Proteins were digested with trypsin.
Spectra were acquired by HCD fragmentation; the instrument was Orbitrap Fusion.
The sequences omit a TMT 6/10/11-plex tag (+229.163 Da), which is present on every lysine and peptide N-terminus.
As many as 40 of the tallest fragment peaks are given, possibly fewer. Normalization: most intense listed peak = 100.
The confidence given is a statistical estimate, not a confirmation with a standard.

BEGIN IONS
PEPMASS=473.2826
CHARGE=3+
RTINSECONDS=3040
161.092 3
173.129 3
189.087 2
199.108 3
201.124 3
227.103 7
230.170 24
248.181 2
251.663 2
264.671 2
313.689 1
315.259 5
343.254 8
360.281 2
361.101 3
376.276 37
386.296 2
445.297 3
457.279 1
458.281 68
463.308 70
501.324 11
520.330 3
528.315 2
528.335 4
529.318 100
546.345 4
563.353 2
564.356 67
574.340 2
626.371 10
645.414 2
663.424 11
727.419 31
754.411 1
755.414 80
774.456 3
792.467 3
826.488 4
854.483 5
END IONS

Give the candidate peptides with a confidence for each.
LDAPEVTSK [high, 99%]

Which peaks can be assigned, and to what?
y1 = 376.276, y2 = 463.308, y3 = 564.356, y4 = 663.424, y5 = 792.467, b1 = 343.254, b2 = 458.281, b3 = 529.318, b4 = 626.371, b5 = 755.414, b6 = 854.483, y2-H2O = 445.297, y3-H2O = 546.345, y4-H2O = 645.414, y5-H2O = 774.456, a1 = 315.259, a3 = 501.324, a5 = 727.419, a6 = 826.488, internal TS-CO = 161.092, internal VT-CO = 173.129, internal TS = 189.087, internal PE-CO = 199.108, internal VT = 201.124, internal PE = 227.103, tag ion = 230.170

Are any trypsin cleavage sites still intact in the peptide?
The peptide contains none.

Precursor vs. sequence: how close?
The calculated value is m/z 473.2816, and the resulting error is +2.1 ppm.